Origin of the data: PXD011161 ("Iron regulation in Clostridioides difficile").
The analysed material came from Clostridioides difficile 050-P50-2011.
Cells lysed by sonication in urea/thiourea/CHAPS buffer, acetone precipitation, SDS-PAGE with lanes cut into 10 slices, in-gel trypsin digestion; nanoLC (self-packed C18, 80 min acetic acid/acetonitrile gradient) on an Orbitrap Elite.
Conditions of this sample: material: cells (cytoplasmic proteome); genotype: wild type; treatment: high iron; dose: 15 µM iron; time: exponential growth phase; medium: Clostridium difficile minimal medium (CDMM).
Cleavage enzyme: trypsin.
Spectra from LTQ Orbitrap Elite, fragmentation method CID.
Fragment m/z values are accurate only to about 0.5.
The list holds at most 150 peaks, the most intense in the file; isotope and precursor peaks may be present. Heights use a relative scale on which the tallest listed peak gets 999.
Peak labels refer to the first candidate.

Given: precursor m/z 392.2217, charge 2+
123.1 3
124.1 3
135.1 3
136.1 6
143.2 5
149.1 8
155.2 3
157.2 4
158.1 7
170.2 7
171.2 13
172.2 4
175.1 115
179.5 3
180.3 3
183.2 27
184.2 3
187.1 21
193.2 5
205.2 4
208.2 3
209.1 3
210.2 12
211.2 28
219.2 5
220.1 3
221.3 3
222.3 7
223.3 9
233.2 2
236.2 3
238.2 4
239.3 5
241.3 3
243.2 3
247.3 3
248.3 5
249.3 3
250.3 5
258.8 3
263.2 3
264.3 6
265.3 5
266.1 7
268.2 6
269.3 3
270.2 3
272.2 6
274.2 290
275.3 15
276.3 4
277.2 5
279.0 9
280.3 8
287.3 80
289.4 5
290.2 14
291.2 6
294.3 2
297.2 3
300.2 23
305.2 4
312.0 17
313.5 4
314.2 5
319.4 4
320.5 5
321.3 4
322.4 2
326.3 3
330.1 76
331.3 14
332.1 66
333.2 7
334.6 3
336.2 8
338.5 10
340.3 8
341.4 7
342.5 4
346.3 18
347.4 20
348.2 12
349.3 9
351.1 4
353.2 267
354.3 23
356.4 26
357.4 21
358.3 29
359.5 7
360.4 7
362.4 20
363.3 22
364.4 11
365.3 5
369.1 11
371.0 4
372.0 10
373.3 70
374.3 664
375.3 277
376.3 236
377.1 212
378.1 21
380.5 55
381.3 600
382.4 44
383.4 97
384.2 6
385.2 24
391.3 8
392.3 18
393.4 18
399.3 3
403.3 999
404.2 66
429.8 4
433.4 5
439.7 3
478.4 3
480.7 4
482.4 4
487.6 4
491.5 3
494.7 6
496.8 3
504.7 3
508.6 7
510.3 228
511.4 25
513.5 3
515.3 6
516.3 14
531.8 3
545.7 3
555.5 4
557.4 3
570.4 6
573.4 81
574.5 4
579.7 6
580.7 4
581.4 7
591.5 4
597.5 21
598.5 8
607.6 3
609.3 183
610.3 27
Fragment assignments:
175.1 y1 +R
274.2 y2 +V
403.3 y3 +E
573.4 y5 +GL
287.3 y5 2+
211.2 b2 +[-17.0265]-QV
381.3 b4 +GL
510.3 b5 +E
609.3 b6 +V
385.2 y3-H2O
363.3 b4-H2O
183.2 a2
383.4 parent-H2O 2+
382.4 b4 M+1
404.2 y3 M+1
511.4 b5 M+1
574.5 y5 M+1
610.3 b6 M+1
Possible peptides:
- [-17.0265]-QVGLEVR - 0.99
Mods: cyclisation to pyroglutamate on the N-terminus
Calculated monoisotopic mass: 782.4287 Da
Precursor error: +0.2 ppm
Bond coverage: 4 of 6
Neutral mass: 782.429 Da
Order not fixed by the main ion series: Q1-V2, G3-L4